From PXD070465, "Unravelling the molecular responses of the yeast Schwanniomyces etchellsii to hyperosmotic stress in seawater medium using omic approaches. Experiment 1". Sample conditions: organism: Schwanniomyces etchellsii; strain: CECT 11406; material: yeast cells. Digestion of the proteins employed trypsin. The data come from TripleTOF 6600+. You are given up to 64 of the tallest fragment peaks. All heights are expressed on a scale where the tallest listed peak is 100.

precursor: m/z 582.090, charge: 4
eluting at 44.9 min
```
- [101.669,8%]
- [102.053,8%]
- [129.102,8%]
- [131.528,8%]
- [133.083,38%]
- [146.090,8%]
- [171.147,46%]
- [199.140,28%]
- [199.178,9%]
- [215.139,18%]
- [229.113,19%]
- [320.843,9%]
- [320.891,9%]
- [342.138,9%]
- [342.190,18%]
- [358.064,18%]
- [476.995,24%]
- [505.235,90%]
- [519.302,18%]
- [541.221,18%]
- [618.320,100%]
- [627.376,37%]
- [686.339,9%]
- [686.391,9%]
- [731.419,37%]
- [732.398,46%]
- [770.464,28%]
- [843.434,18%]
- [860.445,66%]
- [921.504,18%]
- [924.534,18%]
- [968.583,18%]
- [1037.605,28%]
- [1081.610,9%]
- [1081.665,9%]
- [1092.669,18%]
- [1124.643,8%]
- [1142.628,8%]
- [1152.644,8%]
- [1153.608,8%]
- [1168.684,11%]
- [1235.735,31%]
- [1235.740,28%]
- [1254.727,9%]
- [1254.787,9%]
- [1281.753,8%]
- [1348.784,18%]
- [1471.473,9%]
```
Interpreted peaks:
y4 505.235
y5 618.320
y7 860.445
b9 968.583
b10 1081.665
b12^2 627.376
b12-18 1235.735
a2 171.147
int(TI) 215.139
Peptide call: VVLINATKELATIVEIIDQSR (0.90)
Elemental formula: C103H181N27O33
Theoretical neutral mass: 2324.3315 Da
Intensity explained: 40%
Backbone bonds with an ion: 6 of 20
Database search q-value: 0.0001
Precursor neutral mass: 2324.331 Da
Residues whose order the peaks leave open: V1-E9, A11-T12, I13-V14, E15-I16, D18-R21